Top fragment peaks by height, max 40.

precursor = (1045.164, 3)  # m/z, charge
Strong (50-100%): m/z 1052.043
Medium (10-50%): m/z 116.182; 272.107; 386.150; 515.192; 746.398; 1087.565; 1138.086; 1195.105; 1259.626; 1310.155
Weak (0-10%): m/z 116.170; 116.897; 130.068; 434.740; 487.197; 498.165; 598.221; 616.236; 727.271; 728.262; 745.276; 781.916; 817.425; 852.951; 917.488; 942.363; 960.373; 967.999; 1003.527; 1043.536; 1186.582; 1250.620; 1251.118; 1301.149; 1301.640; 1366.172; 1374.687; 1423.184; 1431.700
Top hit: (+26.02)-MNNETENTAPATEAAAPAQAQQPATGGRGPR, probability 90%
Backbone bonds with an ion: 15 of 30
Order taken from the database: M1-N2, T12-E13, P17-Q22, P23-R31
Fragment ions: a1+ (130.068), b2+ (272.107), b3+ (386.150), y9++ (434.740), a4+ (487.197), b4-NH3+ (498.165), b4+ (515.192), b5-H2O+ (598.221), b5+ (616.236), b6-H2O+ (727.271), b6-NH3+ (728.262), b6+ (745.276), y15++ (746.398), y16++ (781.916), y17++ (817.425), y18++ (852.951), b8-H2O+ (942.363), b8+ (960.373), y20++ (967.999), y21++ (1003.527), y22-NH3++ (1043.536), y22++ (1052.043), y23++ (1087.565), y24++ (1138.086), y25-NH3++ (1186.582), y25++ (1195.105), y26-H2O++ (1250.620), y26-NH3++ (1251.118), y26++ (1259.626), y27-H2O++ (1301.149), y27-NH3++ (1301.640), y27++ (1310.155), y28-NH3++ (1366.172), y28++ (1374.687), y29-NH3++ (1423.184), y29++ (1431.700)

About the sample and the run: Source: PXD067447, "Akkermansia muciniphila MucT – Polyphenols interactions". Sample from Akkermansia muciniphila ATCC BAA-835. Recorded for this sample: strain: MucT (ATCC BAA-835); material: cells; medium: basal medium; treatment: vehicle control; time: 12 h. Proteins were subjected to digestion with trypsin. Instrument: Orbitrap Exploris 480, HCD.